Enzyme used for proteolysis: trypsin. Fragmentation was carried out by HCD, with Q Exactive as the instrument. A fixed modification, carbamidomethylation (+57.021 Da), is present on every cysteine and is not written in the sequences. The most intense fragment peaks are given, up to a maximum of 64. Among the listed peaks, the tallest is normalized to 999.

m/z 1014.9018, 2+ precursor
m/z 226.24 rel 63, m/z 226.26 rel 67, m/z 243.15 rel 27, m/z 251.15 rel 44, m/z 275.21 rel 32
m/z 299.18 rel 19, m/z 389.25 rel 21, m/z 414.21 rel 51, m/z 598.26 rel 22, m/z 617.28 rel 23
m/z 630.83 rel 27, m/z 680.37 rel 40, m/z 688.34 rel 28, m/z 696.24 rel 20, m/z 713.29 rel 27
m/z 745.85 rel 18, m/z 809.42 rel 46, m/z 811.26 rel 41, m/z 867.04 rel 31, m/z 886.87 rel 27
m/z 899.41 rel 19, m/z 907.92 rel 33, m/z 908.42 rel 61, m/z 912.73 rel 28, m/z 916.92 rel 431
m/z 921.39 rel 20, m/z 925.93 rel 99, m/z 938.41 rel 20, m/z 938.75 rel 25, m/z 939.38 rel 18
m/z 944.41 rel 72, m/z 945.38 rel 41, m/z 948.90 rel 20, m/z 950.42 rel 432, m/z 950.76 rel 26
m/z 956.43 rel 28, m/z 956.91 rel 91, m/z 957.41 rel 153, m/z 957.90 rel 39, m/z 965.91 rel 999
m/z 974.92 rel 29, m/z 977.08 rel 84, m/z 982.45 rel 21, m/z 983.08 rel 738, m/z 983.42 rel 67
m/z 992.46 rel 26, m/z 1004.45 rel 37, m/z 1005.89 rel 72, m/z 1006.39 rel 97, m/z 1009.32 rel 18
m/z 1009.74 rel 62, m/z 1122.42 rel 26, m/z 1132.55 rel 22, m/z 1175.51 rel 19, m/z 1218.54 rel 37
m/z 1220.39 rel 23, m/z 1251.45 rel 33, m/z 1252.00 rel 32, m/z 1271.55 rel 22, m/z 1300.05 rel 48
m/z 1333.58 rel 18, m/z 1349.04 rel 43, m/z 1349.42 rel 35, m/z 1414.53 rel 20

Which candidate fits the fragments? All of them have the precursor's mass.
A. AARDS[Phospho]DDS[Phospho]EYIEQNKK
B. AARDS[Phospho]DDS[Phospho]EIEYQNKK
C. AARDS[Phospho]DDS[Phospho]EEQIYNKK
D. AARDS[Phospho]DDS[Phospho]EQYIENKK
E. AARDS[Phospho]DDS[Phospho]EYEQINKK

B: AARDS[Phospho]DDS[Phospho]EIEYQNKK. Matching the b and y ions to the spectrum gives 8 for A, 10 for B, 8 for C, 8 for D and 8 for E.

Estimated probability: 99%
Annotation: {"275.21": "y2", "299.18": "b3", "389.25": "y3", "414.21": "b4", "598.26": "b6-98", "680.37": "y5", "696.24": "b6", "713.29": "b7-98", "809.42": "y6", "811.26": "b7", "965.91": "p-98^2", "1005.89": "p-18^2", "1006.39": "p-17^2", "1009.32": "b9-98", "1122.42": "b10-98", "1218.54": "y9", "1220.39": "b10", "1251.45": "b11-98", "1414.53": "b12-98"}